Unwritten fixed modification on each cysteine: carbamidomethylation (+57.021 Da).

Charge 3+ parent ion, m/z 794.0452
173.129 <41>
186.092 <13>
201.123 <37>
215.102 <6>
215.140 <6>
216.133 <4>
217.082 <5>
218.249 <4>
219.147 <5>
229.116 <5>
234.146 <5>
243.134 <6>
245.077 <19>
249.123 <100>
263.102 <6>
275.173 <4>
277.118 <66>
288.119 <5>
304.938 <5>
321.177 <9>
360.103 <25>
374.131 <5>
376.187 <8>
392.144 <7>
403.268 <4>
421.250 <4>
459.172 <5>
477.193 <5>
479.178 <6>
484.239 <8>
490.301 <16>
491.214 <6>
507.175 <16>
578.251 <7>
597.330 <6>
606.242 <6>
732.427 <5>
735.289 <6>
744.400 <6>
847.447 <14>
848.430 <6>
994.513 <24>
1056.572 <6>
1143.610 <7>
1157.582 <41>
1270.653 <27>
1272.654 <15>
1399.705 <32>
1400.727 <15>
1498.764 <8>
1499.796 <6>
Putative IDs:
#1 FEVDEDFVELYFDELSKQK (confidence 99%)
Modifications: none
Chemical formula: C110H158N22O37
Theoretical neutral mass: 2379.1158 Da
Precursor error: -0.9 ppm
Share of listed intensity explained: 78%
Bonds covered: 14 of 18
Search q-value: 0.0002
Observed mass: 2379.114 Da
Stretches of unproven order: F1-E2, E5-D6, E14-L15, Q18-K19
Interpreted peaks: 173.129 internal LS-CO; 201.123 internal LS; 215.102 internal VD; 215.140 internal EL-CO; 216.133 internal SK; 217.082 internal DE-CO; 243.134 internal EL; 245.077 internal DE; 249.123 a2; 263.102 internal DF; 275.173 y2; 277.118 b2; 360.103 internal DED; 376.187 b3; 392.144 internal EDF; 403.268 y3; 459.172 internal VDED; 490.301 y4; 491.214 b4; 507.175 internal DEDF; 732.427 y6; 735.289 b6; 847.447 y7; 994.513 y8; 1157.582 y9; 1270.653 y10; 1399.705 y11; 1498.764 y12

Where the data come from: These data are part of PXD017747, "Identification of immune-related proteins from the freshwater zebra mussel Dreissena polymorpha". Sample source (organism): Dreissena polymorpha. Proteolysis: trypsin. Note that the instrument was Q Exactive HF.